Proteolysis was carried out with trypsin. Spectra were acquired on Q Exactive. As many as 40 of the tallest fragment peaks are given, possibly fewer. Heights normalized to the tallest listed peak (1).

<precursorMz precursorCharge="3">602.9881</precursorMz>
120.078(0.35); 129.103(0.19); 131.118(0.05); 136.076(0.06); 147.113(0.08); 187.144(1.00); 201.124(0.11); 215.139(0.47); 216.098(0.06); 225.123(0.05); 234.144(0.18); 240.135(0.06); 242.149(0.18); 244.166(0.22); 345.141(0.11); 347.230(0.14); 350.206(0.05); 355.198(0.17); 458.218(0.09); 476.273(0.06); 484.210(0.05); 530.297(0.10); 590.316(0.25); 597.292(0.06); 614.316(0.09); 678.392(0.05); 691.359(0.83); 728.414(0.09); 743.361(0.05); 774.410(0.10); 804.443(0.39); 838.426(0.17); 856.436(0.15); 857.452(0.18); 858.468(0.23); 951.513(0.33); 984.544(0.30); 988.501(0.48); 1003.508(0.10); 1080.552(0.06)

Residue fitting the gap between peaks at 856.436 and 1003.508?
The two peaks differ by 147.072; this matches phenylalanine (F), residue mass 147.068.

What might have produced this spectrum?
{"IQEKDIEFLTNELSK": "99%"}

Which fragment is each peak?
imm. F (120.078) | y1-H2O (129.103) | y1 (147.113) | internal-LT-CO (187.144) | internal-LS (201.124) | internal-LT (215.139) | internal-TN (216.098) | b2-NH3 (225.123) | y2 (234.144) | b2 (242.149) | internal-TNE (345.141) | y3 (347.230) | b6-H2O++ (355.198) | y4 (476.273) | y5 (590.316) | b5-NH3 (597.292) | b5 (614.316) | y6 (691.359) | y13-H2O++ (774.410) | y7 (804.443) | b7-H2O (838.426) | b7 (856.436) | y8 (951.513) | b8 (1003.508) | y9 (1080.552)

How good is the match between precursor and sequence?
Theoretical m/z = 602.9876, thus error = +0.8 ppm.